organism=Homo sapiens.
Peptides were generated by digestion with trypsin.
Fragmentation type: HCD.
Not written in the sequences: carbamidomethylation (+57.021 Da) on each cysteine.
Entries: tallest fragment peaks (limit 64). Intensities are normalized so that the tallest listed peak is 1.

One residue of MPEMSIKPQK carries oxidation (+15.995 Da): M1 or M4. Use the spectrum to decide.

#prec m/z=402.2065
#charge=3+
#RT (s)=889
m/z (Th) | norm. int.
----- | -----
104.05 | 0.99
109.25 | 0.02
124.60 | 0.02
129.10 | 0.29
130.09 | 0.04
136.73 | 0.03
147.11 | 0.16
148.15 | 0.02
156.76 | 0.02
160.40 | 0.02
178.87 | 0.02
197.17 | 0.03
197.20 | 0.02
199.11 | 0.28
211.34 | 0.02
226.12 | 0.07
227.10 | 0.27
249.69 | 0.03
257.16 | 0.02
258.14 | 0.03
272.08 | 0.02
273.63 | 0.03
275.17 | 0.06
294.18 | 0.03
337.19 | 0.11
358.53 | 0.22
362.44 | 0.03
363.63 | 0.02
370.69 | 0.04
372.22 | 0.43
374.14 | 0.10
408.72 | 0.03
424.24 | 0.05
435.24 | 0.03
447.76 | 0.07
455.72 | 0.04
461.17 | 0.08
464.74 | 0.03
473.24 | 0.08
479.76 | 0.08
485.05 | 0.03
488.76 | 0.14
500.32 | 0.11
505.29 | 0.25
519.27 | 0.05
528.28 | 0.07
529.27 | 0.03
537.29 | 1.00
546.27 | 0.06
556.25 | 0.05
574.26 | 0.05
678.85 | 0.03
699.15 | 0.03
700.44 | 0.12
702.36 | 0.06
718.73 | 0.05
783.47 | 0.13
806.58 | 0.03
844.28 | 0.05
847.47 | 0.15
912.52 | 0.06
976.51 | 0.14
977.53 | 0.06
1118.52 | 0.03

There is a fit between y8^2 at 488.76, y9^2 at 537.29 and y7 at 847.47 and M4, and none between y8^2 at 488.76, y9^2 at 537.29 and y7 at 847.47 and M1. M4 is the modified position, so the peptide reads MPEM[Oxidation]SIKPQK.

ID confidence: 99%
Ions assigned:
104.05	immonium M
129.10	y1-H2O
130.09	y1-NH3
147.11	y1
199.11	PE-CO internal
226.12	PQ internal
227.10	PE internal
257.16	y2-H2O
258.14	y2-NH3
275.17	y2
358.53	y9^3
372.22	y3
374.14	PEM[Oxidation] internal
424.24	y7^2
488.76	y8^2
500.32	y4
505.29	y9-CH4SO^2
528.28	y9-H2O^2
537.29	y9^2
700.44	y6
783.47	y7-CH4SO
847.47	y7
912.52	y8-CH4SO
976.51	y8